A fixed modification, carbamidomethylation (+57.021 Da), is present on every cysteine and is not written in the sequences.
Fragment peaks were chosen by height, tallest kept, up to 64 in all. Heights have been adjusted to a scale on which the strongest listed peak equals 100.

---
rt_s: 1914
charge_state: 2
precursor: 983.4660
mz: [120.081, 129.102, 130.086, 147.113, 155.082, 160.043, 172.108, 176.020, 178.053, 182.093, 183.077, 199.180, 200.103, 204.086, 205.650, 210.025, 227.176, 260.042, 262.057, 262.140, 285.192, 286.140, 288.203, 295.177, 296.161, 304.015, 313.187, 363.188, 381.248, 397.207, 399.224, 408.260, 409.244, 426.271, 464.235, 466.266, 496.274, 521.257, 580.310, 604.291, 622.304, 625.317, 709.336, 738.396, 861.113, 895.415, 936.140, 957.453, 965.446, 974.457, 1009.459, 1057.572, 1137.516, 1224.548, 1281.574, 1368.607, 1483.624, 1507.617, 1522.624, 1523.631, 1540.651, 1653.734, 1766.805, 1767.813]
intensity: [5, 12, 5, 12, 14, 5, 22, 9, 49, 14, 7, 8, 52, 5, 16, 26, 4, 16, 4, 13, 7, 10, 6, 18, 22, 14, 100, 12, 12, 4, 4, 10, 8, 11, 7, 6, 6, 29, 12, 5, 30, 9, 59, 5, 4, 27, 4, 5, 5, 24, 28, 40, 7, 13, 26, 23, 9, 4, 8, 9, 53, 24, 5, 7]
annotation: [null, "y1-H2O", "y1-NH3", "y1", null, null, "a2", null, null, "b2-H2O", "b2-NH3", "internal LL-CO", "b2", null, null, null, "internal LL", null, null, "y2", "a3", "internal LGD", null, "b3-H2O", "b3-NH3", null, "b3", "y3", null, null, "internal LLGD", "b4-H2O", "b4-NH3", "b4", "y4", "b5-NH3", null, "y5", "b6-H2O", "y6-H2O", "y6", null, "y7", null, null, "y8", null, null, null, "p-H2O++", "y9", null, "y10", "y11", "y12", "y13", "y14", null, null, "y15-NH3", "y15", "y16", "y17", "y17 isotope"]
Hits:
1. QALLGDSGSQNWSTGTTDK, 99%
Elemental formula: C81H128N24O33
Bonds covered: 17 of 18
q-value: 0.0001
Protein match: Syntaxin-6 (STX6, O43752)
Position in protein: 121-139
Organism: Homo sapiens

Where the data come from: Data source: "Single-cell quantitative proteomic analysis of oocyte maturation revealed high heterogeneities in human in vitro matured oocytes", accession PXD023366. Species: Homo sapiens. Single oocytes lysed in RapiGest, reduced with DTT, alkylated with iodoacetamide, digested with trypsin, desalted on StageTips; label-free LC-MS/MS on a Q Exactive HF. Conditions of this sample: material: oocyte (single cell); time: germinal vesicle stage; treatment: none (immature). Protease used: trypsin. Run on Q Exactive HF, fragmented with HCD.